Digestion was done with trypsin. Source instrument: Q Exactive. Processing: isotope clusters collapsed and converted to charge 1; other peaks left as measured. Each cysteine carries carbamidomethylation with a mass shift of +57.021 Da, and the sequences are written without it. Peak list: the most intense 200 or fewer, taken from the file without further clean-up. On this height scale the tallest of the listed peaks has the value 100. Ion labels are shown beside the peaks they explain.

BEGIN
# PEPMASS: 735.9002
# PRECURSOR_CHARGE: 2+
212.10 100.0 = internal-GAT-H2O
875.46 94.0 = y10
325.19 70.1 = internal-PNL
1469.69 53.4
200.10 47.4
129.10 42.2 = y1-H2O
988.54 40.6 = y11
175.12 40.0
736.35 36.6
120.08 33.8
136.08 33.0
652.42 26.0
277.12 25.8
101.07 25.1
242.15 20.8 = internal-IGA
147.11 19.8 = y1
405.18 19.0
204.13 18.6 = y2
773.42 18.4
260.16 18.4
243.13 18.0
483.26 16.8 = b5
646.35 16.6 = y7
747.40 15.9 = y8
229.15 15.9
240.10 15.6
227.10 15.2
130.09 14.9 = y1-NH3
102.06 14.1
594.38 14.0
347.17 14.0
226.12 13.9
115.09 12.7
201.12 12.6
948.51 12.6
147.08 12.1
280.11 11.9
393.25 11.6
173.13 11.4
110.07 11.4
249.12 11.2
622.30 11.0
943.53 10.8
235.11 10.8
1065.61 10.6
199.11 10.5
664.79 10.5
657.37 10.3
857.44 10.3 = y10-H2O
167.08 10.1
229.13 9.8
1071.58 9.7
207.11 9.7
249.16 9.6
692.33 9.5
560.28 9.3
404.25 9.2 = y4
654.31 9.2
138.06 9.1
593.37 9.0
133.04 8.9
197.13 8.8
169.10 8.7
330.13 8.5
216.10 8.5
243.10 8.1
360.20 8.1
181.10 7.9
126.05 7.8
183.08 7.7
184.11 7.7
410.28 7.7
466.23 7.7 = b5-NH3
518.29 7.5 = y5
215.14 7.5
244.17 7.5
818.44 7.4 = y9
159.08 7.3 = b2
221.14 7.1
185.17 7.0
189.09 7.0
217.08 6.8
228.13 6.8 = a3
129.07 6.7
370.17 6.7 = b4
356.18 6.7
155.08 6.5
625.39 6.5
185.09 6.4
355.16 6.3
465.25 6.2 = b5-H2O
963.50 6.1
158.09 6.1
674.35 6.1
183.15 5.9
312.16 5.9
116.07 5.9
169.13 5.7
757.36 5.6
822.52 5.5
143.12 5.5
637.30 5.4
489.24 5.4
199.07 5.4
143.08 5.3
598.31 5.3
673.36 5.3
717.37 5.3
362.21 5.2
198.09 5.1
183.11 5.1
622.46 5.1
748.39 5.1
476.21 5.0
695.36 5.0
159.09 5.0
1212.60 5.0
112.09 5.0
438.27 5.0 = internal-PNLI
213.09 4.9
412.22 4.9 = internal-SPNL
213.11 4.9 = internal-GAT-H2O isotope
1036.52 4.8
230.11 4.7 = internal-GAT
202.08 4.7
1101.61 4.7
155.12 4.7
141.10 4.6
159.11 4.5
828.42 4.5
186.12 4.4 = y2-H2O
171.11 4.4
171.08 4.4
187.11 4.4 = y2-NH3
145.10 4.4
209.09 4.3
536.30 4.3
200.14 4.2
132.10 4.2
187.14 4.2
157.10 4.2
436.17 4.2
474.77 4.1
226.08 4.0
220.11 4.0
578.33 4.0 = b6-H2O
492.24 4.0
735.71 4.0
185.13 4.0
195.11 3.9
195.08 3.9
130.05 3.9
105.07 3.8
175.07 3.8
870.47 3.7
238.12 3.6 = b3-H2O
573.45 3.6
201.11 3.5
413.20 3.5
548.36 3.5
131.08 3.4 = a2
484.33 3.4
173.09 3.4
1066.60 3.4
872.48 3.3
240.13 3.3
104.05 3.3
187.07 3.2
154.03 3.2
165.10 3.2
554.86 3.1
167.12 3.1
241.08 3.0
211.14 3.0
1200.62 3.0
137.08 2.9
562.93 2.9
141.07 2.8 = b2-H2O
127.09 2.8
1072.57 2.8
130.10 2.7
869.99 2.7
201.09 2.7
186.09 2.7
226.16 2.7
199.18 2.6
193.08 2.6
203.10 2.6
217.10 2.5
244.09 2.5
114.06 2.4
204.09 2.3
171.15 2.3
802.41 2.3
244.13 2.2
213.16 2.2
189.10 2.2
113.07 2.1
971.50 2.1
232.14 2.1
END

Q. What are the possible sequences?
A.
1) ASPNLIGATGANSLGK, very strong, 99%